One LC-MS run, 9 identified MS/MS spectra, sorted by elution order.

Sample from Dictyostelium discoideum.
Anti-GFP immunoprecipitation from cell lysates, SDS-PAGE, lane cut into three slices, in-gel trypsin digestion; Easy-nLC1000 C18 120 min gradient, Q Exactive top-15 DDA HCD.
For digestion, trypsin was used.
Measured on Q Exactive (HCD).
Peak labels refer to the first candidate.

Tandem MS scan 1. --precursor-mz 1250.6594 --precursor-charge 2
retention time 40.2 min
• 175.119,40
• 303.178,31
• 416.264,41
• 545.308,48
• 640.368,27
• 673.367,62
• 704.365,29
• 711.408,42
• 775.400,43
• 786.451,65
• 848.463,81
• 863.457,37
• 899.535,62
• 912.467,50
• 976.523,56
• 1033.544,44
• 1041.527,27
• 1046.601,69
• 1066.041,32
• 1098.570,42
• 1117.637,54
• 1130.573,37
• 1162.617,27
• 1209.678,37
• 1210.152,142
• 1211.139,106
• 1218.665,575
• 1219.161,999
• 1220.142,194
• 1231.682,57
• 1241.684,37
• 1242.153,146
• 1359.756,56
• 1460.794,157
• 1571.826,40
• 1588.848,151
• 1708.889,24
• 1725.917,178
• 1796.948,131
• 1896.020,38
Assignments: y1+ = 175.119, y2+ = 303.178, y3+ = 416.264, y4+ = 545.308, b6-CH4SO+ = 640.368, y5+ = 673.367, b6+ = 704.365, b7-CH4SO+ = 711.408, b7+ = 775.400, y6+ = 786.451, b8-CH4SO+ = 848.463, y14++ = 863.457, y7+ = 899.535, b8+ = 912.467, b9-CH4SO+ = 976.523, y8+ = 1046.601, y9+ = 1117.637, precursor-CH4SO++ = 1218.665, precursor-CH4SO++ isotope = 1219.161, y10+ = 1231.682, precursor-NH3++ = 1242.153, y11+ = 1359.756, y12+ = 1460.794, y13-NH3+ = 1571.826, y13+ = 1588.848, y14-NH3+ = 1708.889, y14+ = 1725.917, y15+ = 1796.948, y16+ = 1896.020
Best hit: IKESM[Oxidation]VAHQTQNAFLLQEIQR
Estimated confidence: 0.99
Calculated monoisotopic mass: 2499.2904 Da
Precursor mass error: +5.5 ppm
Matched intensity: 82%
Bond coverage: 16 of 20
Organism: Dictyostelium discoideum
Observed mass: 2499.304 Da
Residues whose order the peaks leave open: I1-M5

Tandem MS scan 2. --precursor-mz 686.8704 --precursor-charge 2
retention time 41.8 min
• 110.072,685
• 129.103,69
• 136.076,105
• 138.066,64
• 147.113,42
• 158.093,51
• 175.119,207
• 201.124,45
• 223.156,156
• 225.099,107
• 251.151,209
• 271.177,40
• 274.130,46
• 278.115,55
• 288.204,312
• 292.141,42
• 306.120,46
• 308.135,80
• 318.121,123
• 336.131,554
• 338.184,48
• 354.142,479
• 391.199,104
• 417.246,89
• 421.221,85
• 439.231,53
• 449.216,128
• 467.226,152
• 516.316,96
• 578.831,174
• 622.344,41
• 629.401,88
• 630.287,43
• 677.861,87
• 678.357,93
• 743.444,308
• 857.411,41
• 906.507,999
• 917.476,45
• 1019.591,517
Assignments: immonium H = 110.072, immonium Y = 136.076, y1-NH3+ = 158.093, y1+ = 175.119, internal HL-CO = 223.156, internal SH = 225.099, internal HL = 251.151, y2-NH3+ = 271.177, internal YN = 278.115, y2+ = 288.204, b3-H2O+ = 336.131, internal SHL = 338.184, b3+ = 354.142, internal LYN = 391.199, y3+ = 417.246, a4+ = 439.231, b4-H2O+ = 449.216, b4+ = 467.226, y4+ = 516.316, y9++ = 578.831, y10++ = 622.344, y5+ = 629.401, b5+ = 630.287, precursor-H2O++ = 677.861, precursor-NH3++ = 678.357, y6+ = 743.444, b7+ = 857.411, y7+ = 906.507, y8+ = 1019.591
Best hit: ESHLYNLVEIR
Estimated confidence: 0.99
Calculated monoisotopic mass: 1371.7147 Da
Precursor mass error: +8.4 ppm
Matched intensity: 90%
Bond coverage: 10 of 10
Organism: Dictyostelium discoideum
Observed mass: 1371.726 Da
Residues whose order the peaks leave open: none

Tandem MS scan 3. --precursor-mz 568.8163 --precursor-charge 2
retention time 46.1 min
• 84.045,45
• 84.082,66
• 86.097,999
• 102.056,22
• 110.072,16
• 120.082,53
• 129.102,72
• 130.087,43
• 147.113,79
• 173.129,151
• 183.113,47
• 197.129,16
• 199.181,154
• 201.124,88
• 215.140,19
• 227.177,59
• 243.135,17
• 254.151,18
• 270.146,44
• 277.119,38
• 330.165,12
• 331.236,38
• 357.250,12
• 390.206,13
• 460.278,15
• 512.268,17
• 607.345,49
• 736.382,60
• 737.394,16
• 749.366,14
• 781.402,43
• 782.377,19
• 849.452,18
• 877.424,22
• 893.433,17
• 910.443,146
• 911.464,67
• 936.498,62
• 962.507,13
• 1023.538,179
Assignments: immonium E-H2O = 84.045, immonium K-NH3 = 84.082, immonium L/I = 86.097, immonium E = 102.056, immonium F = 120.082, y1-H2O+ = 129.102, y1-NH3+ = 130.087, y1+ = 147.113, a2+ = 173.129, b2-H2O+ = 183.113, b2+ = 201.124, internal LE-CO = 215.140, internal LE = 243.135, b3-H2O+ = 270.146, internal EF = 277.119, internal SLE = 330.165, y3+ = 331.236, internal LEF = 390.206, y4+ = 460.278, y9++ = 512.268, y5+ = 607.345, y6+ = 736.382, y8+ = 936.498, y9+ = 1023.538
Best hit: ISSLEFELAK
Estimated confidence: 0.99
Calculated monoisotopic mass: 1135.6125 Da
Precursor mass error: +4.9 ppm
Matched intensity: 77%
Bond coverage: 7 of 9
Organism: Dictyostelium discoideum
Observed mass: 1135.618 Da
Residues whose order the peaks leave open: S3-L4, L8-A9

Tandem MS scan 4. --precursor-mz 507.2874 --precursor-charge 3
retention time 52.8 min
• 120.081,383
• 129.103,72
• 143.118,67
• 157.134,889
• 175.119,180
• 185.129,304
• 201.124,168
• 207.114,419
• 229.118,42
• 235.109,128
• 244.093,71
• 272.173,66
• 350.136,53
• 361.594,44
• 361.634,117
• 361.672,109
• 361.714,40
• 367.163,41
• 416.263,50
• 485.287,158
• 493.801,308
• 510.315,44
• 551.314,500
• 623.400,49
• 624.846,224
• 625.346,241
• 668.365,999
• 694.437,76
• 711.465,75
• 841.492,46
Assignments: immonium F = 120.081, a2+ = 157.134, y1+ = 175.119, b2+ = 185.129, internal LS = 201.124, internal SF-CO = 207.114, internal SF = 235.109, internal DQ = 244.093, y2+ = 272.173, internal SFD = 350.136, y8-NH3++ = 485.287, y8++ = 493.801, y4-NH3+ = 510.315, y9++ = 551.314, y5-NH3+ = 623.400, b11++ = 624.846, b11++ isotope = 625.346, y11++ = 668.365, y6-NH3+ = 694.437, y6+ = 711.465
Best hit: ALSFDQFALVRPR
Estimated confidence: 0.99
Calculated monoisotopic mass: 1518.8307 Da
Precursor mass error: +6.4 ppm
Matched intensity: 89%
Bond coverage: 6 of 12
Organism: Dictyostelium discoideum
Observed mass: 1518.840 Da
Residues whose order the peaks leave open: A1-L2, S3-F4, Q6-F7, A8-R11

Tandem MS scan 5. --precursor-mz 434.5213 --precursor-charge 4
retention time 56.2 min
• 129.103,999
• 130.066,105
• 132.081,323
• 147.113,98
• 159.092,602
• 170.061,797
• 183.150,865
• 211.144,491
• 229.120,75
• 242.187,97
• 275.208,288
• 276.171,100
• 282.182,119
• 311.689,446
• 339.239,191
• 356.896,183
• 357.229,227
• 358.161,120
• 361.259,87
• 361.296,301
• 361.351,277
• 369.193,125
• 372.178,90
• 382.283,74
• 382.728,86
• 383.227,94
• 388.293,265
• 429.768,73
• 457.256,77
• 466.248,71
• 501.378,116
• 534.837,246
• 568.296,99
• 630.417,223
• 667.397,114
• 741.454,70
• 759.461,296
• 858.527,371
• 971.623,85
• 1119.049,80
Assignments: y1-H2O+ = 129.103, y1+ = 147.113, immonium W = 159.092, y2+ = 275.208, internal PLA = 282.182, internal KPL = 339.239, y9+++ = 356.896, y9+++ isotope = 357.229, internal VEE = 358.161, b3-NH3+ = 369.193, internal EEL = 372.178, b7++ = 382.728, y3+ = 388.293, y7++ = 429.768, b4-NH3+ = 466.248, y4+ = 501.378, y9++ = 534.837, internal PIVEE = 568.296, y5+ = 630.417, b6+ = 667.397, y6-H2O+ = 741.454, y6+ = 759.461, y7+ = 858.527, y8+ = 971.623
Best hit: WAKPLAPIVEELLKK
Estimated confidence: 0.99
Calculated monoisotopic mass: 1734.0444 Da
Precursor mass error: +6.7 ppm
Matched intensity: 55%
Bond coverage: 9 of 14
Organism: Dictyostelium discoideum
Observed mass: 1734.056 Da
Residues whose order the peaks leave open: W1-A6

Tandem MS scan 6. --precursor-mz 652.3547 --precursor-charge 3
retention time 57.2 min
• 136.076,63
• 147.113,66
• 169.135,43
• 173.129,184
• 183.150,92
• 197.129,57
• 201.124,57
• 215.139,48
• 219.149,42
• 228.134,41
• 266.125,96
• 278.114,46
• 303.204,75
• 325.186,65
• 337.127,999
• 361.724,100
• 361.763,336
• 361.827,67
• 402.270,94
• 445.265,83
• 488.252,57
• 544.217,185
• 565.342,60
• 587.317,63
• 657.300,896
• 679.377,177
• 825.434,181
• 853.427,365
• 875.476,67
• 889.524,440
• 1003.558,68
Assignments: immonium Y = 136.076, y1+ = 147.113, internal PV-CO = 169.135, internal PV = 197.129, internal IN = 228.134, b2+ = 266.125, internal NY = 278.114, y3+ = 303.204, internal NPI = 325.186, y4+ = 402.270, y8++ = 445.265, internal PINY = 488.252, b4+ = 544.217, y5+ = 565.342, internal PINYV = 587.317, b5+ = 657.300, y6+ = 679.377, b7+ = 853.427, y8+ = 889.524, y9+ = 1003.558
Best hit: HQYDLPVVNPINYVGVK
Estimated confidence: 0.99
Calculated monoisotopic mass: 1954.0312 Da
Precursor mass error: +5.6 ppm
Matched intensity: 58%
Bond coverage: 11 of 16
Organism: Dictyostelium discoideum
Observed mass: 1954.042 Da
Residues whose order the peaks leave open: H1-Q2, Y3-D4, P6-V7, P10-I11, G15-V16

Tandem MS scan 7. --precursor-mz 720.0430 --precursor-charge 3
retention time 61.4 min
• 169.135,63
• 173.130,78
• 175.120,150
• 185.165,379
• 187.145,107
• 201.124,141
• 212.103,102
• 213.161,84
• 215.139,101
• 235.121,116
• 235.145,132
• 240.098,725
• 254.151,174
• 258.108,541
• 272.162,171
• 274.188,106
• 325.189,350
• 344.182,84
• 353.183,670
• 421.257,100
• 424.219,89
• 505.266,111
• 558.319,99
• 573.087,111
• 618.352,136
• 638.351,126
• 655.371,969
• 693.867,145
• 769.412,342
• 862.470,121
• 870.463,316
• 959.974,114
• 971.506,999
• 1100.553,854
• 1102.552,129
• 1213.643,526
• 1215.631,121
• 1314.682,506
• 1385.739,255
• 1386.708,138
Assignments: internal SL-CO = 173.130, y1+ = 175.120, internal TL-CO = 187.145, internal SL = 201.124, internal NP = 212.103, internal TL = 215.139, internal PH = 235.121, b2-H2O+ = 240.098, internal LAS-H2O = 254.151, b2+ = 258.108, internal LAS = 272.162, y2+ = 274.188, internal TLE = 344.182, b3-H2O+ = 353.183, y3+ = 421.257, b4-H2O+ = 424.219, y4+ = 558.319, y5-NH3+ = 638.351, y5+ = 655.371, y6+ = 769.412, y7+ = 870.463, y8+ = 971.506, y9+ = 1100.553, y10+ = 1213.643, y11+ = 1314.682, y12+ = 1385.739
Best hit: EQLASLMATLETTNPHFVR
Estimated confidence: 0.99
Calculated monoisotopic mass: 2157.0888 Da
Precursor mass error: +8.5 ppm
Matched intensity: 80%
Bond coverage: 13 of 18
Organism: Dictyostelium discoideum
Observed mass: 2157.107 Da
Residues whose order the peaks leave open: E1-Q2, L3-M7

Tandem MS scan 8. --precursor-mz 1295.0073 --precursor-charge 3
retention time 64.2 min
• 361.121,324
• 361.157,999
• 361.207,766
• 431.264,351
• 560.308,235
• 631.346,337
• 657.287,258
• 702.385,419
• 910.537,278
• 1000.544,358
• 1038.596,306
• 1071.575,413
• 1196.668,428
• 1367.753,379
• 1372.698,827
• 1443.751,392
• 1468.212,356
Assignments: y4+ = 431.264, y5+ = 560.308, y6+ = 631.346, y7+ = 702.385, b8+ = 910.537, y10+ = 1000.544, b9+ = 1038.596, y11+ = 1071.575, b11+ = 1196.668, y14+ = 1372.698, y15+ = 1443.751
Best hit: KDLLQLQAQSAAVESTGQATAEAQATAEAANIAAEANVK
Estimated confidence: 0.90
Calculated monoisotopic mass: 3881.9607 Da
Precursor mass error: +10.1 ppm
Matched intensity: 59%
Bond coverage: 11 of 38
Organism: Dictyostelium discoideum
Observed mass: 3882.000 Da
Residues whose order the peaks leave open: K1-A8, S10-A11, A12-Q24, T26-E28, A30-I32, A36-K39

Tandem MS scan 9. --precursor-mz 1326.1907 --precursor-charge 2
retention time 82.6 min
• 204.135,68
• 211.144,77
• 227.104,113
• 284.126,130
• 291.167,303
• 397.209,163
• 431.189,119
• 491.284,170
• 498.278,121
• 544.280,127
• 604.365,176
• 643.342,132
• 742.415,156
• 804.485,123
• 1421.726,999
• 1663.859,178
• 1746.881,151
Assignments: y2+ = 204.135, internal PE = 227.104, internal GPE = 284.126, y3+ = 291.167, internal GPEL = 397.209, y5+ = 491.284, y6+ = 604.365, b7+ = 742.415, y8+ = 804.485, y13+ = 1421.726, y15+ = 1663.859, y16-CH4SO+ = 1746.881
Best hit: VVFGPELVM[Oxidation]LEPDEEFTVLSLSGK
Estimated confidence: 0.90
Calculated monoisotopic mass: 2650.3452 Da
Precursor mass error: +8.2 ppm
Matched intensity: 83%
Bond coverage: 8 of 23
Organism: Dictyostelium discoideum
Observed mass: 2650.367 Da
Residues whose order the peaks leave open: V1-L7, V8-M9, L10-E11, P12-F16, T17-V18, S20-L21, G23-K24